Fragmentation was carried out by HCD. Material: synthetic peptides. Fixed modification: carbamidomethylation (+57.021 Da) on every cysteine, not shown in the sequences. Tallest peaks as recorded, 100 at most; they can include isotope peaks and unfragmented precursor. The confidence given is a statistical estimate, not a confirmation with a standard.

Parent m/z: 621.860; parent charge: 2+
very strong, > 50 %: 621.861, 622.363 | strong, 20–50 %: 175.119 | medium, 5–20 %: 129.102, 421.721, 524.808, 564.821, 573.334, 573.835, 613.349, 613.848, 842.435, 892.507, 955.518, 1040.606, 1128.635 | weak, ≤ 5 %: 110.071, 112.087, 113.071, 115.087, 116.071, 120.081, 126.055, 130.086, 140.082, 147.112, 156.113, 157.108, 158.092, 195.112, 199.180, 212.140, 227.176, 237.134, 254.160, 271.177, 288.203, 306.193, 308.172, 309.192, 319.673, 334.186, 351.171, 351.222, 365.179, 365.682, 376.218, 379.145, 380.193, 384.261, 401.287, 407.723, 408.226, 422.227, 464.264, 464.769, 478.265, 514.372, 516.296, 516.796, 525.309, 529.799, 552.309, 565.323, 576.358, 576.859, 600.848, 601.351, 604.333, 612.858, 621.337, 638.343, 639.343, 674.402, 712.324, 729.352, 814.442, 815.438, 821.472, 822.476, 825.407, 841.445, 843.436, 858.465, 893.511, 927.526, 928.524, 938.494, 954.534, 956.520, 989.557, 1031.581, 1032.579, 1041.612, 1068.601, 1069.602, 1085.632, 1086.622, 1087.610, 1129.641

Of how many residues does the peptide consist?
10 residues.

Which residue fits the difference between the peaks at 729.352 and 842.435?
The difference is 113.083, which corresponds to leucine or isoleucine (L/I), residue mass 113.084.

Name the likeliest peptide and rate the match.
1. PPRAFCLLLR: 0.99

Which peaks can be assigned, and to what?
175.119 y1 | 288.203 y2 | 401.287 y3 | 514.372 y4 | 674.402 y5 | 821.472 y6 | 892.507 y7 | 524.808 y8++ | 573.334 y9++ | 195.112 b2 | 729.352 b6 | 365.179 b6++ | 842.435 b7 | 421.721 b7++ | 955.518 b8 | 478.265 b8++ | 1068.601 b9 | 157.108 y1-H2O | 158.092 y1-NH3 | 271.177 y2-NH3 | 384.261 y3-NH3 | 1031.581 y8-NH3 | 516.296 y8-NH3++ | 1128.635 y9-NH3 | 564.821 y9-NH3++ | 334.186 b3-NH3 | 712.324 b6-NH3 | 825.407 b7-NH3 | 938.494 b8-NH3 | 814.442 a7 | 927.526 a8 | 1040.606 a9 | 612.858 precursor-H2O++ | 613.349 precursor-NH3++ | 621.861 precursor++ | 199.180 internal-LL-CO | 227.176 internal-LL | 254.160 internal-PR | 379.145 internal-AFC | 112.087 R-NH3 immonium | 120.081 F immonium | 365.682 b6++ isotope | 516.796 y8-NH3++ isotope | 525.309 y8++ isotope | 565.323 y9-NH3++ isotope | 573.835 y9++ isotope | 613.848 precursor-NH3++ isotope | 622.363 precursor++ isotope | 815.438 a7 isotope | 822.476 y6 isotope | 843.436 b7 isotope | 893.511 y7 isotope | 928.524 a8 isotope | 956.520 b8 isotope | 1032.579 y8-NH3 isotope | 1041.612 a9 isotope | 1069.602 b9 isotope | 1129.641 y9-NH3 isotope

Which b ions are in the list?
b2, b6, b7, b8 and b9.